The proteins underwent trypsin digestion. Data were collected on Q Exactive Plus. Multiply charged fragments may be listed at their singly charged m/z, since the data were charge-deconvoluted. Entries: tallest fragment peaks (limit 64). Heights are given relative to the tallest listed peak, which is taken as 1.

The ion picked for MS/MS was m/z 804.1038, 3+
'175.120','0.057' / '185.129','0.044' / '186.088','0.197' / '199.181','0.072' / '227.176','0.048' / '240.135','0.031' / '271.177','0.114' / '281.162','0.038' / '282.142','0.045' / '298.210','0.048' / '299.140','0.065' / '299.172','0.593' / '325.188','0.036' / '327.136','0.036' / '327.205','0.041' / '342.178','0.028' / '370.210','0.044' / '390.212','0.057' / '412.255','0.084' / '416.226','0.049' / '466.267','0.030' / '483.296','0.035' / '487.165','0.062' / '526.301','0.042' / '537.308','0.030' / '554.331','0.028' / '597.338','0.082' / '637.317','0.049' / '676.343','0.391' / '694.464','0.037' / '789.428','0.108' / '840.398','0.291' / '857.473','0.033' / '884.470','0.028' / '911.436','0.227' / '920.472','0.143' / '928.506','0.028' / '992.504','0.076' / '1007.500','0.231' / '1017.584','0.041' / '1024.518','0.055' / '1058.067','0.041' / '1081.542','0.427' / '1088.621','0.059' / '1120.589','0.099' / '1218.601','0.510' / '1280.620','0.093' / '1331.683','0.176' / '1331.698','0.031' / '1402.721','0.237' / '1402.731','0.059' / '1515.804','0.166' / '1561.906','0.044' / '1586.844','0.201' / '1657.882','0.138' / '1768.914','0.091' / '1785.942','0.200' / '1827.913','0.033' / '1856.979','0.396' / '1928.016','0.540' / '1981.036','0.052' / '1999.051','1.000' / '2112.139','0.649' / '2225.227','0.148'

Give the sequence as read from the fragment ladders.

The uncharged mass of the precursor at m/z 804.1038 (3+) is 2409.290 Da.

y ladder, read from the C-terminal end, beginning with water plus a proton (19.018):
y1 175.120: +156.102 = R
y ion 390.212: +215.092 = a gap that could be N + T, or Q + S
y ion 840.398: +450.186 = a gap (residues unknown)
y ion 911.436: +71.038 = A
y ion 1024.518: +113.082 = L/I
y ion 1081.542: +57.024 = G
y ion 1218.601: +137.059 = H
y ion 1331.683: +113.082 = L/I
y ion 1402.721: +71.038 = A
y ion 1515.804: +113.083 = L/I
y ion 1586.844: +71.040 = A
y ion 1657.882: +71.038 = A
y ion 1785.942: +128.060 = Q
y ion 1856.979: +71.037 = A
y ion 1928.016: +71.037 = A
y ion 1999.051: +71.035 = A
y ion 2112.139: +113.088 = L/I
y ion 2225.227: +113.088 = L/I
Beyond the last y ion, up to the whole peptide (MH+): 185.07 = a gap that could be A + N, or G + Q

b ions: N-terminus first, starting mass one proton (1.007):
b2 186.088: +185.081 = a gap that could be A + N, or G + Q
b3 299.172: +113.084 = L/I
b4 412.255: +113.083 = L/I
b5 483.296: +71.041 = A
b6 554.331: +71.035 = A

What the steps support is {185.081}LLAAAQAALALHGLA{450.186}{215.092}R; they leave the rest open. Leu and Ile weigh the same, so both are written L.

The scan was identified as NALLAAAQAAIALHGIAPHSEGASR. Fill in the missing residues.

Gap 185.081 -> NA (185.080)
Gap 450.186 -> PHSE (450.186)
Gap 215.092 -> GAS (215.091)
Its calculated mass is 2409.288 Da, and the precursor gives 2409.290.

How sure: 99%
Peak labels:
175.120	y1
390.212	y4
840.398	y8
911.436	y9
1024.518	y10
1081.542	y11
1218.601	y12
1331.683	y13
1402.721	y14
1515.804	y15
1586.844	y16
1657.882	y17
1785.942	y18
1856.979	y19
1928.016	y20
1999.051	y21
2112.139	y22
2225.227	y23
186.088	b2
299.172	b3
412.255	b4
483.296	b5
554.331	b6
1007.500	y10-NH3
1768.914	y18-NH3
884.470	y18-H2O^2
920.472	y19-NH3^2
1981.036	y21-H2O
281.162	b3-H2O
282.142	b3-NH3
466.267	b5-NH3
537.308	b6-NH3
271.177	a3
185.129	AL internal
199.181	LL-CO internal
227.176	LL internal
327.205	LAAA internal
342.178	AAAQ internal